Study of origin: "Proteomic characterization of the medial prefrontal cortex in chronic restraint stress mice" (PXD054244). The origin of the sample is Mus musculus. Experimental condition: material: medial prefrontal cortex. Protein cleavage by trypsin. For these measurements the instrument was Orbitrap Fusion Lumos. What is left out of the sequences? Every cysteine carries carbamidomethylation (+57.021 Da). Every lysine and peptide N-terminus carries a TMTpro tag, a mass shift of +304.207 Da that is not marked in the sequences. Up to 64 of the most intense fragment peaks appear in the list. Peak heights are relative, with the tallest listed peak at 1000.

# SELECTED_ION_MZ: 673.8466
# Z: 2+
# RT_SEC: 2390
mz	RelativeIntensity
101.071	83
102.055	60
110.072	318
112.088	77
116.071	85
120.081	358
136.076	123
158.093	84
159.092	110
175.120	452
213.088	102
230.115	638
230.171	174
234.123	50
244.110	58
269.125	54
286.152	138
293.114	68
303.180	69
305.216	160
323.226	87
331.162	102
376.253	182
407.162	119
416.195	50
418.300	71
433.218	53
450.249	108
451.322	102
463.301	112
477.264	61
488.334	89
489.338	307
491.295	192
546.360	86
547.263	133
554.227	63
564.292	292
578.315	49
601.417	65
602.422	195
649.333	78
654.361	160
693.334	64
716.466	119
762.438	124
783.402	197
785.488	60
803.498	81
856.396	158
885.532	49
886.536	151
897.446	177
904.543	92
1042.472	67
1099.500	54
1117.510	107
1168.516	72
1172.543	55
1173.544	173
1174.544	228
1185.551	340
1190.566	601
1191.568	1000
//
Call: WYENFQR
Assignment confidence: secure
Modifications: only the fixed ones
Monoisotopic mass: 1345.6740 Da
Mass error: +3.5 ppm
Protein: Protein Hikeshi (Hikeshi, Q9DD02)
Position in protein: 180-186
Species: Mus musculus
Observed mass: 1345.679 Da
Residues whose order the peaks leave open: none
Explained peaks: 175.120 = y1+, 303.180 = y2+, 450.249 = y3+, 564.292 = y4+, 693.334 = y5+, 856.396 = y6+, 491.295 = b1+, 654.361 = b2+, 783.402 = b3+, 897.446 = b4+, 158.093 = y1-NH3+, 286.152 = y2-NH3+, 433.218 = y3-NH3+, 547.263 = y4-NH3+, 463.301 = a1+, 554.227 = internal YENF, 101.071 = Q immonium, 102.055 = E immonium, 112.088 = R-NH3 immonium, 120.081 = F immonium, 136.076 = Y immonium, 159.092 = W immonium, 305.216 = cleaved tag